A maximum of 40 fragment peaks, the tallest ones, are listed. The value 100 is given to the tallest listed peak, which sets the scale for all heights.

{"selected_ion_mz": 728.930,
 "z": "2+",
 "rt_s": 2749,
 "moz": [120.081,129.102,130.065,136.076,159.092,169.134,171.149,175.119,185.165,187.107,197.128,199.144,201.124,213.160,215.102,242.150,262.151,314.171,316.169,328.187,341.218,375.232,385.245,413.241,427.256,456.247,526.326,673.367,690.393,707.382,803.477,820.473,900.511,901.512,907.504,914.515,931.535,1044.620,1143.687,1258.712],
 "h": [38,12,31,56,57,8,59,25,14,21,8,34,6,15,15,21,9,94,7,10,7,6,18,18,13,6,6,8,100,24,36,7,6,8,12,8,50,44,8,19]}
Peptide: VVDVLQIPAFLSR
Match probability: 99%
PTMs: none
Calculated mass: 1455.8449 Da
Explained intensity: 75%
Bond coverage: 9 of 12
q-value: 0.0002
Ion assignments: 175.12 = y1 +R; 262.15 = y2 +S; 375.23 = y3 +L; 690.39 = y6 +PAF; 803.48 = y7 +I; 931.54 = y8 +Q; 1044.62 = y9 +L; 1143.69 = y10 +V; 1258.71 = y11 +D; 199.14 = b2 +VV; 314.17 = b3 +D; 413.24 = b4 +V; 526.33 = b5 +L; 673.37 = y6-NH3; 914.52 = y8-NH3; 171.15 = a2; 385.25 = a4; 185.17 = int VL-CO; 187.11 = int VD-CO; 201.12 = int LS; 213.16 = int VL; 215.10 = int VD; 242.15 = int LQ; 328.19 = int DVL; 341.22 = int VLQ; 427.26 = int VDVL; 456.25 = int DVLQ; 120.08 = imm(F)

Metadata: The proteins underwent trypsin digestion. Precursors were fragmented using HCD; instrument: Q Exactive HF.